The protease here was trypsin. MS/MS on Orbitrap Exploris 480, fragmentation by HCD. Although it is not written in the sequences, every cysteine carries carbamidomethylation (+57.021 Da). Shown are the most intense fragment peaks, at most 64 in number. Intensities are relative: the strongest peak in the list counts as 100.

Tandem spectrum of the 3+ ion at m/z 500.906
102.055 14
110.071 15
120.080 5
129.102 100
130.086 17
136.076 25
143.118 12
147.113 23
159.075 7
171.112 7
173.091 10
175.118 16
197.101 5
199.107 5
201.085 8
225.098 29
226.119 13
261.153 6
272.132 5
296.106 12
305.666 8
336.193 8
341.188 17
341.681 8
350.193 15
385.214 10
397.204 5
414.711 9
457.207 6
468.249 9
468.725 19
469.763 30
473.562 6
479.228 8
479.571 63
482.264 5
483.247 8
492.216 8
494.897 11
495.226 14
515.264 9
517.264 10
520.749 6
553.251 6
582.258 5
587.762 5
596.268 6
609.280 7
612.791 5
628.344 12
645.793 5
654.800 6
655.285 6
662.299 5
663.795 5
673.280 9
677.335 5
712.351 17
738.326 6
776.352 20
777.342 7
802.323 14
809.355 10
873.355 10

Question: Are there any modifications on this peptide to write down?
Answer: Yes, the peptide has oxidation on M9.

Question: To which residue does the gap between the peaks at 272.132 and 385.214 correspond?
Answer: The separation is 113.082, consistent with leucine or isoleucine (L/I) at residue mass 113.084.

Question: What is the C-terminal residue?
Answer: It is lysine (K).

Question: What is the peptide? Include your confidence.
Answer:
#1 RDLDKAEEM(ox)SYK (confidence 99%)

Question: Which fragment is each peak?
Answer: 102.055 [imm. E], 129.102 [y1-H2O], 130.086 [y1-NH3], 136.076 [imm. Y], 147.113 [y1], 199.107 [y3 2+], 272.132 [b2], 305.666 [b5-H2O 2+], 341.188 [b6-H2O 2+], 341.681 [b6-NH3 2+], 350.193 [b6 2+], 385.214 [b3], 397.204 [y3], 414.711 [b7 2+], 479.228 [b8 2+], 479.571 [p-CH4SO 3+], 492.216 [y8-H2O 2+], 494.897 [p-H2O 3+], 495.226 [p-NH3 3+], 587.762 [b10-NH3 2+], 596.268 [b10 2+], 609.280 [y5-CH4SO], 628.344 [b5], 655.285 [y5-H2O], 663.795 [y11-H2O 2+], 673.280 [y5], 738.326 [y6-CH4SO], 802.323 [y6], 873.355 [y7]

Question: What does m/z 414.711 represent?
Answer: m/z 414.711 is b7 2+: the first 7 residues (RDLDKAE), charge 2+.

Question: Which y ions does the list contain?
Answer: y1, y3, y5, y6 and y7.

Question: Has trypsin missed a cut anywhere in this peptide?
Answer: 2, C-terminal to R1 and K5.